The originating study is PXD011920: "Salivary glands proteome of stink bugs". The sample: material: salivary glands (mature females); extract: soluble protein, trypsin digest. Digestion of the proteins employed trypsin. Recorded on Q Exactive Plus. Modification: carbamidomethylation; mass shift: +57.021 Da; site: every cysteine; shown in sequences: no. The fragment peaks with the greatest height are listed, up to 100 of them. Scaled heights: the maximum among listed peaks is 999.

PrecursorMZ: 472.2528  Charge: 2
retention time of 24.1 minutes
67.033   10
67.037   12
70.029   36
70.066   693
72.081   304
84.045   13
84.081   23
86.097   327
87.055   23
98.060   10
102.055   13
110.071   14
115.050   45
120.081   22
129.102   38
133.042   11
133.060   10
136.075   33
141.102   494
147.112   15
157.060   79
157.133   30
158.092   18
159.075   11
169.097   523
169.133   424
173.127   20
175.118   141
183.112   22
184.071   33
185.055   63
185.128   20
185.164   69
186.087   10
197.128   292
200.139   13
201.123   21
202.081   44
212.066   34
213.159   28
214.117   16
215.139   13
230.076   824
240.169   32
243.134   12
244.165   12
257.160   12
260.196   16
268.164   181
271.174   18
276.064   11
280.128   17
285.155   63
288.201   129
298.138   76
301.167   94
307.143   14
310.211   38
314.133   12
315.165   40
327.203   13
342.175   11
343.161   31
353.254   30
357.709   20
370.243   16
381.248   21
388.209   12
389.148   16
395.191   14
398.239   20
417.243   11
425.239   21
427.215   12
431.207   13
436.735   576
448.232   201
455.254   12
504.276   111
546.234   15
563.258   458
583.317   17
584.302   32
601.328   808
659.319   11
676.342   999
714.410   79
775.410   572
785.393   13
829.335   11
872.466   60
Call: APVIDCIR [0.90]
Calculated monoisotopic mass: 942.4957 Da
Mass error: -4.9 ppm
Cleavages seen: 7 of 7
Order not shown by the fragments: none
Assignments: {"P immonium": 70.066, "V immonium": 72.081, "L/I immonium": 86.097, "C(cam) immonium": 133.042, "a2": 141.102, "y1-NH3": 158.092, "b2": 169.097, "int PV-CO": 169.133, "y1": 175.118, "int VI-CO": 185.164, "int PV": 197.128, "int VI": 213.159, "a3": 240.169, "b3": 268.164, "y2-NH3": 271.174, "int DC": 276.064, "y2": 288.201, "int PVI": 310.211, "a4": 353.254, "b4": 381.248, "y6++": 388.209, "int IDC": 389.148, "int PVID": 425.239, "y3-NH3": 431.207, "y7++": 436.735, "y3": 448.232, "y4-NH3": 546.234, "y4": 563.258, "y5-NH3": 659.319, "y5": 676.342, "y6": 775.410, "y7": 872.466}